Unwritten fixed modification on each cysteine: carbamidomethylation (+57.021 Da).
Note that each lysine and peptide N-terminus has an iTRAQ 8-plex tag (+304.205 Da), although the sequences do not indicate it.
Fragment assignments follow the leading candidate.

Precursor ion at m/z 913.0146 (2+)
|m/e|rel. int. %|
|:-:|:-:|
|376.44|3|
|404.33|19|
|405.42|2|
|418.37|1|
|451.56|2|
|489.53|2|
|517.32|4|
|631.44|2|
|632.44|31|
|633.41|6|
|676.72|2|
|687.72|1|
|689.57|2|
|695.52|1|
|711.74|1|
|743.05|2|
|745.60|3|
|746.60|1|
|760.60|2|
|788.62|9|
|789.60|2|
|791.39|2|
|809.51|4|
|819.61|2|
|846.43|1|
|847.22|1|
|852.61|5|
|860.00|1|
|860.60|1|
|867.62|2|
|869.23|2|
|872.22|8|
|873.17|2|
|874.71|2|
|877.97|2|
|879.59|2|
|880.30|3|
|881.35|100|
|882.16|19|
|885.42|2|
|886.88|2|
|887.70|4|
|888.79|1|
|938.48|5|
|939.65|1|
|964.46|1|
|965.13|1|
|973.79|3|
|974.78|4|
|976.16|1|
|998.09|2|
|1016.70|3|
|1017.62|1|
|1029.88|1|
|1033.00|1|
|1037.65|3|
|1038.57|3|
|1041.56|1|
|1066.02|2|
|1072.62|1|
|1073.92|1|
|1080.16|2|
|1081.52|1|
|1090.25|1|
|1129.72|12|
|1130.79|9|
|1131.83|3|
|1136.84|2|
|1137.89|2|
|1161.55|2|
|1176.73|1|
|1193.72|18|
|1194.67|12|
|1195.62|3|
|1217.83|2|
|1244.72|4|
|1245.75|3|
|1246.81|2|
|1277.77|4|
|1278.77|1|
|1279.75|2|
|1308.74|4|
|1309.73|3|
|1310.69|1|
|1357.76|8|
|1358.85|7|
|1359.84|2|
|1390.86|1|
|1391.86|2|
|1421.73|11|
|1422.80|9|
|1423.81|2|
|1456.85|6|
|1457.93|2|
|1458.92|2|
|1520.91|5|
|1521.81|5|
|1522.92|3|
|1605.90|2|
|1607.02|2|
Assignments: 632.44 (b3) | 404.33 (b1) | 1193.72 (y10) | 1194.67 (y10 iso1) | 1421.73 (y12) | 1422.80 (y12 iso1) | 788.62 (b5) | 633.41 (b3 iso1) | 1521.81 (b11-NH3 iso1) | 1520.91 (b11-NH3) | 938.48 (y7) | 1277.77 (b9) | 1308.74 (y11) | 887.70 (b6) | 517.32 (b2) | 809.51 (y6) | 1309.73 (y11 iso1) | 1016.70 (b7) | 376.44 (a1) | 1037.65 (y8) | 789.60 (b5 iso1) | 489.53 (a2) | 689.57 (b4) | 405.42 (b1 iso1) | 1278.77 (b9 iso1) | 939.65 (y7 iso1) | 1017.62 (b7 iso1) | 888.79 (b6 iso1)
Best match: VLDGVVENFIM(ox)LR [secure]
Monoisotopic mass: 1824.0122 Da
Explained intensity: 38%
Backbone bonds with an ion: 8 of 12
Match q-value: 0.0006
Measured neutral mass: 1824.015 Da
Order not fixed by the main ion series: N8-F9, I10-R13

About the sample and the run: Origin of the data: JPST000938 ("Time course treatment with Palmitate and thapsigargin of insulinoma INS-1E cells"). Origin (species): Rattus rattus. Sample details: material: INS-1E insulinoma cells; strain: INS-1E. The peptides result from digestion with trypsin. Fragment spectra were generated by CID and measured on LTQ Orbitrap Velos. Fragment tolerance: 0.5 m/z.